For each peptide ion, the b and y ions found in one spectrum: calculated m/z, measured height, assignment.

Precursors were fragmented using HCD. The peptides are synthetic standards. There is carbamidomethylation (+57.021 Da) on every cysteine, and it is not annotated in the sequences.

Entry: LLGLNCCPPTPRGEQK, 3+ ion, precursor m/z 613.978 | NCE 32
147.1128 11 y1+
227.1754 39 b2+
275.1714 8 y2+
284.1969 36 b3+
357.6983 1 y6++
397.2809 2 b4+
408.2221 1 y7++
456.7485 8 y8++
461.2354 2 y4+
505.2749 62 y9++
585.2902 32 y10++
665.3055 28 y11++
722.3270 56 y12++
778.8690 11 y13++
807.3798 94 y14++
815.4370 4 y7+
831.3851 2 b7+
863.9218 11 y15++
912.4897 25 y8+
1009.5425 100 y9+
1169.5731 15 y10+
1329.6038 5 y11+

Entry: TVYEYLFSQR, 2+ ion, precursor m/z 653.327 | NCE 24
175.1190 4 y1+
201.1234 50 b2+
303.1775 4 y2+
364.1867 11 b3+
390.2096 18 y3+
407.2163 3 y6++
493.2293 9 b4+
537.2780 37 y4+
553.2693 27 y8++
650.3621 32 y5+
656.2926 5 b5+
769.3767 3 b6+
813.4254 53 y6+
916.4451 1 b7+
942.4680 32 y7+
1105.5312 100 y8+

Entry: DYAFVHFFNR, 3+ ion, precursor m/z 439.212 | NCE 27
175.1190 5 y1+
279.0975 17 b2+
289.1619 4 y2+
350.1347 3 b3+
360.6824 95 y5++
410.2166 34 y6++
436.2303 23 y3+
483.7509 38 y7++
519.2694 100 y8++
583.2987 61 y4+
600.8011 3 y9++
720.3576 55 y5+
819.4260 16 y6+
966.4944 2 y7+

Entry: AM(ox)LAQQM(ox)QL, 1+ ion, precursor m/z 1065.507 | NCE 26
219.0798 11 b2+
260.1605 18 y2+
332.1638 32 b3+
403.2010 35 b4+
407.1959 43 y3+
531.2595 45 b5+
535.2545 88 y4+
659.3181 100 b6+
663.3130 62 y5+
734.3502 38 y6+
806.3535 76 b7+
847.4342 60 y7+
934.4121 70 b8+

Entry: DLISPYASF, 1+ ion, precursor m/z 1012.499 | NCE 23
229.1183 1 b2+
342.2024 3 b3+
429.2344 8 b4+
526.2871 3 b5+
584.2715 100 y5+
671.3035 50 y6+
689.3505 8 b6+
760.3876 41 b7+
784.3876 5 y7+
847.4196 25 b8+

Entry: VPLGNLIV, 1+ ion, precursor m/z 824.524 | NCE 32
197.1284 11 b2+
310.2125 16 b3+
367.2340 13 b4+
481.2769 15 b5+
594.3610 80 b6+
707.4450 100 b7+
725.4556 25 y7+